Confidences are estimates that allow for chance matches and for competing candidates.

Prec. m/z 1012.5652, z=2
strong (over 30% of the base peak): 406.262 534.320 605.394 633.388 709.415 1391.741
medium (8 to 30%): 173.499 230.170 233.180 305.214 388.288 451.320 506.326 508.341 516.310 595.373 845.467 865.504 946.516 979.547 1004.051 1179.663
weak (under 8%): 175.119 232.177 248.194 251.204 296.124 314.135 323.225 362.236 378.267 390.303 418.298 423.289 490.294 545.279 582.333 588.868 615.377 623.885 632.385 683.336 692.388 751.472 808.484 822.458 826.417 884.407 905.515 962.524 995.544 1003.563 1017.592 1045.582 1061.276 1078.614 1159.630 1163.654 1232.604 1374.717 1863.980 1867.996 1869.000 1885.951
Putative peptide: [TMTpro]-TQVPDTVNGVNSGK[TMTpro] 99%
PTMs: a TMTpro tag on the N-terminus and a TMTpro tag on K14
Elemental formula: C74[13C]14H148N20[15N]4O29
Precursor error: -1.8 ppm
Share of listed intensity explained: 76%
Backbone bonds with an ion: 12 of 13
From protein: Ras-related protein Rab-27B (Rab27b, Q99P74)
Location: 192-205
Organism: Rattus norvegicus
Measured neutral mass: 2023.116 Da
Order not shown by the fragments: P4-D5
Interpreted peaks:
451.320: y1
508.341: y2
595.373: y3
709.415: y4
808.484: y5
865.504: y6
979.547: y7
1078.614: y8
1179.663: y9
1391.741: y11
406.262: b1
534.320: b2
633.388: b3
845.467: b5
946.516: b6
1045.582: b7
1159.630: b8
692.388: y4-NH3
962.524: y7-NH3
1374.717: y11-NH3
516.310: b2-H2O
615.377: b3-H2O
378.267: a1
506.326: a2
605.394: a3
1017.592: a7
1003.563: p-H2O²⁺
1004.051: p-NH3²⁺
296.124: internal PDT-H2O
314.135: internal PDT
305.214: tag ion

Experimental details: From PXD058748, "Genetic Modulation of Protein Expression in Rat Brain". The sample under study is from Rattus norvegicus. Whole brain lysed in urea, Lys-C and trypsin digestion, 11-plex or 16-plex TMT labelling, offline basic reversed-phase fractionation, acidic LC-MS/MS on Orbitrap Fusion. Sample conditions: material: whole brain. Protein cleavage by trypsin. Run on Orbitrap Fusion, fragmented with HCD.